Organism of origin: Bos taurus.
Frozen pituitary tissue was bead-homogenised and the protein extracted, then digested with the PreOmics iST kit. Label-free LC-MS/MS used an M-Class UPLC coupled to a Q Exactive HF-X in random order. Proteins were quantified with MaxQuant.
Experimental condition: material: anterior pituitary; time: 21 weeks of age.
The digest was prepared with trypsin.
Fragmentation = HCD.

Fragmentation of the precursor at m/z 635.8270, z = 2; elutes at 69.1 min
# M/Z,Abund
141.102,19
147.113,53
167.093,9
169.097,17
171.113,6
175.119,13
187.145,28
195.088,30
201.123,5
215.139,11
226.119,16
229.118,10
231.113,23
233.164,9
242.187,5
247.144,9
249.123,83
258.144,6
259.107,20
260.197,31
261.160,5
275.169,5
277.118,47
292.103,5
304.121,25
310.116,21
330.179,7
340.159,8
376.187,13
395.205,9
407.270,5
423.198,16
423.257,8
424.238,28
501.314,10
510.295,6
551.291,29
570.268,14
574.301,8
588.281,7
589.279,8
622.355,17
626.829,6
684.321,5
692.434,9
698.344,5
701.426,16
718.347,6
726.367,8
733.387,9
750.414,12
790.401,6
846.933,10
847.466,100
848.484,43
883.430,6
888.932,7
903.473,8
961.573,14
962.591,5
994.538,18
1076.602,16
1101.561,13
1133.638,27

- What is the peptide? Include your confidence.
  EFFPQNTFLK
Match probability: 0.99

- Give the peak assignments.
  147.113 (y1) | 226.119 (internal PQ) | 233.164 (internal FL-28) | 242.187 (y2-18) | 249.123 (a2) | 259.107 (b2-18) | 260.197 (y2) | 261.160 (internal FL) | 277.118 (b2) | 340.159 (internal PQN) | 424.238 (y7^2) | 588.281 (internal PQNTF) | 622.355 (y5) | 733.387 (y6-17) | 750.414 (y6) | 847.466 (y7) | 994.538 (y8)
Further peaks fit a co-eluting peptide: HGDIFTVLVGGR (2+, m/z 635.85): 175.119 (y1) | 195.088 (b2) | 310.116 (b3) | 423.198 (b4) | 501.314 (y5) | 570.268 (b5) | 701.426 (y7) | 1076.602 (y10) | 1133.638 (y11)